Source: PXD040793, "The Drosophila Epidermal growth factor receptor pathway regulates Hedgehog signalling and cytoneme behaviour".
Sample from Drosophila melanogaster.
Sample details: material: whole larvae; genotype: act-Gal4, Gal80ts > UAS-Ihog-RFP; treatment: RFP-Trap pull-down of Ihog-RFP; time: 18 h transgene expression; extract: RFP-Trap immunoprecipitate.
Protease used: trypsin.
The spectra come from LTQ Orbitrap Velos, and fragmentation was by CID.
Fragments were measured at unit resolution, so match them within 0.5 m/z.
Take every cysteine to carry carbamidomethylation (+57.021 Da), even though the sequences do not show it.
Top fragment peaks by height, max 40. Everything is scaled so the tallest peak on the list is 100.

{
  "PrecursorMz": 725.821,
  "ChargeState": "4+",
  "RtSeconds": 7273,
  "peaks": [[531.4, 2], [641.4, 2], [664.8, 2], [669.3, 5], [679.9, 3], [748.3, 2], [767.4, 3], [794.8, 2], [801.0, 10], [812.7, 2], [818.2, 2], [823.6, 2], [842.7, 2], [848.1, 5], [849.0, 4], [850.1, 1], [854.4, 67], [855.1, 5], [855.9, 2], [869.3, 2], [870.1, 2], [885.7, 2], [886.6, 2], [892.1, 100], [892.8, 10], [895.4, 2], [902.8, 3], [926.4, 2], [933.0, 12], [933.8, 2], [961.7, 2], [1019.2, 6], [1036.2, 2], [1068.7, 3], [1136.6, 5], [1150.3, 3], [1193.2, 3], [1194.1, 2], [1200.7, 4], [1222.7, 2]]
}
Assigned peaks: {"y20^3": 801.0, "y21^3": 854.4, "y22^3": 892.1, "y17^2": 1019.2, "y18^2": 1068.7, "y19^2": 1150.3, "y20^2": 1200.7}
Putative peptide: NLICTYVDAILEHCHPNSDDEDNR (0.99)
Chemical formula: C119H182N36O45S2; Calculated mass: 2899.2501 Da; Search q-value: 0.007; From protein: LanC-like protein 3 homolog (CG2061, Q9Y0Y7); Location: 30-53; Protein's organism: Drosophila melanogaster; Precursor neutral mass: 2899.255 Da; Stretches of unproven order: N1-L2, D8-R24